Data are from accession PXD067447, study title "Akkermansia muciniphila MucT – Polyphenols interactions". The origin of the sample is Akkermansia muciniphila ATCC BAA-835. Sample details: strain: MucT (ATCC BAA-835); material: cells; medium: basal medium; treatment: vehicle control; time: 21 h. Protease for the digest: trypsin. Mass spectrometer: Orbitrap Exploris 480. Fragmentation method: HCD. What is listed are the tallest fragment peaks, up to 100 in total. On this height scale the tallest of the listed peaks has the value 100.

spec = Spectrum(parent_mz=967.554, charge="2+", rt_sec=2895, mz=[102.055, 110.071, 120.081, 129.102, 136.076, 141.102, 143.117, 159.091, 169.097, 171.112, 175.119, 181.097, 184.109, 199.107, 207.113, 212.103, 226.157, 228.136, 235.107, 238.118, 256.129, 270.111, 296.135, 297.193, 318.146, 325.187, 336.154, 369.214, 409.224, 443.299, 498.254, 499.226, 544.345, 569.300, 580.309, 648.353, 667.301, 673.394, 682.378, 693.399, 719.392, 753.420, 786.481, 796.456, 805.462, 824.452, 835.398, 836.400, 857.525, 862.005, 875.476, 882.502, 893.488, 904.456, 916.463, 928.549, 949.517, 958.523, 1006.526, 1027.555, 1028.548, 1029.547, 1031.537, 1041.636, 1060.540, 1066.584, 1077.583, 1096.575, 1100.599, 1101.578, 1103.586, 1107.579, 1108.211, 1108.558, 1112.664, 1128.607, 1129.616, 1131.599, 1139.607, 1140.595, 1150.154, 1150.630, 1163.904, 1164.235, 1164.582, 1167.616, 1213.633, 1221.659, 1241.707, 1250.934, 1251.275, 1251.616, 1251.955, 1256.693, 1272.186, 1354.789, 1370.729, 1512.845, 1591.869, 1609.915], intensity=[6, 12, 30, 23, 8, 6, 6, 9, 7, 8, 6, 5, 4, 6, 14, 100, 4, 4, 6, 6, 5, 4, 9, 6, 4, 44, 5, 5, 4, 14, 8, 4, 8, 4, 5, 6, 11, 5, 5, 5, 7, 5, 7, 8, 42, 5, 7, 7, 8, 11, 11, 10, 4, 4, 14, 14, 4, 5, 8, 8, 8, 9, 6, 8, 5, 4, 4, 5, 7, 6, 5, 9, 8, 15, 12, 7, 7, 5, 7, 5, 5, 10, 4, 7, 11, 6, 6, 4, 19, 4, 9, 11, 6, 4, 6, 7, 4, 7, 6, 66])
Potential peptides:
1. PNIPGTIEALAALETPKAK (high, 99%)
PTMs: none; Elemental formula: C87H148N22O27; Monoisotopic mass: 1933.0884 Da; Intensity explained: 52%; Bonds covered: 13 of 18; Protein's organism: Akkermansia muciniphila
Interpreted peaks:
443.299 y(4)
544.345 y(5) +T
673.394 y(6) +E
786.481 y(7) +L
857.525 y(8) +A
928.549 y(9) +A
1041.636 y(10) +L
1112.664 y(11) +A
1241.707 y(12) +E
1354.789 y(13) +I
1512.845 y(15) +GT
1609.915 y(16) +P
805.462 y(16) 2+
862.005 y(17) 2+ +I
212.103 b(2) +PN
325.187 b(3) +I
580.309 b(6) +PGT
693.399 b(7) +I
893.488 b(9) +EA
1077.583 b(11) +LA
129.102 y(1)-H2O
796.456 y(16)-H2O 2+
875.476 b(9)-H2O
1131.599 b(12)-NH3
184.109 a(2)
297.193 a(3)
171.112 int TP-CO
181.097 int TP-H2O
199.107 int TP
226.157 int PK
228.136 int NI
238.118 int PGT-H2O
256.129 int PGT
369.214 int IPGT
498.254 int PGTIE
102.055 imm. E